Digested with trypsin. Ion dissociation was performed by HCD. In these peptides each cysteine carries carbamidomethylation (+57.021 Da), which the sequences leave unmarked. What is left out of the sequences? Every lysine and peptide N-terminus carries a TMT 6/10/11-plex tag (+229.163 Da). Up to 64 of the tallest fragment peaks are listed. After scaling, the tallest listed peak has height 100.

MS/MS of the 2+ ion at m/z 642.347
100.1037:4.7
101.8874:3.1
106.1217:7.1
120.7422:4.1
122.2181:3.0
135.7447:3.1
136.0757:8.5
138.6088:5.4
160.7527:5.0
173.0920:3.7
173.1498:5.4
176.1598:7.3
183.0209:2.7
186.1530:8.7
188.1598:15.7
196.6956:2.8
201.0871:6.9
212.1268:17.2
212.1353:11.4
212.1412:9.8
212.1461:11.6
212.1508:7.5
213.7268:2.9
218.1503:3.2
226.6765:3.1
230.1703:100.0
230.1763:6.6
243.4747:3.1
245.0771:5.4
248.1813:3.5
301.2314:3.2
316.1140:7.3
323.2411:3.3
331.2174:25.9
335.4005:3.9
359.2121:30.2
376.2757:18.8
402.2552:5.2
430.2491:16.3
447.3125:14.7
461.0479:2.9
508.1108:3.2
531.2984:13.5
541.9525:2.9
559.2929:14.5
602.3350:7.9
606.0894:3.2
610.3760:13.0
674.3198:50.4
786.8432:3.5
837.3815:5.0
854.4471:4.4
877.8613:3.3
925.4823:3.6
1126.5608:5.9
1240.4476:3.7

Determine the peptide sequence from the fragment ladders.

The 2+ precursor ion, m/z 642.347, has neutral mass 1282.679 Da.

y ladder, read from the C-terminal end, beginning with water plus a proton (19.018):
y1 376.2757: +357.2579 = K(+229.16)
y2 447.3125: +71.0368 = A
y3 610.3760: +163.0635 = Y
y5 854.4471: +244.0711 = a gap, perhaps D + E, or M(+15.99) + P
y6 925.4823: +71.0352 = A
MH+ minus the last y ion: 358.20 = E with the terminal +229.16

From the N-terminus, the b series, with one proton (1.007) as its origin:
b1 359.2121: +358.2048 = E with the terminal +229.16
b2 430.2491: +71.0370 = A
b3 559.2929: +129.0438 = E
b4 674.3198: +115.0269 = D
b5 837.3815: +163.0617 = Y
Mass difference, last b ion to MH+ minus H2O: 428.29 = a gap, perhaps A + K(+229.16)

The peptide matched here is EAEDYAK; its mass is calculated as 1282.681 Da.

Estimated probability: 99%
What each peak is:
230.17 whole tag
674.32 b4+
359.21 b1+
331.22 a1+
376.28 y1+
430.25 b2+
447.31 y2+
559.29 b3+
531.30 a3+
610.38 y3+
136.08 immonium Y
316.11 int(AED)
201.09 int(AE)
245.08 int(ED)
402.26 a2+
837.38 b5+
854.45 y5+
173.09 int(AE-CO)
925.48 y6+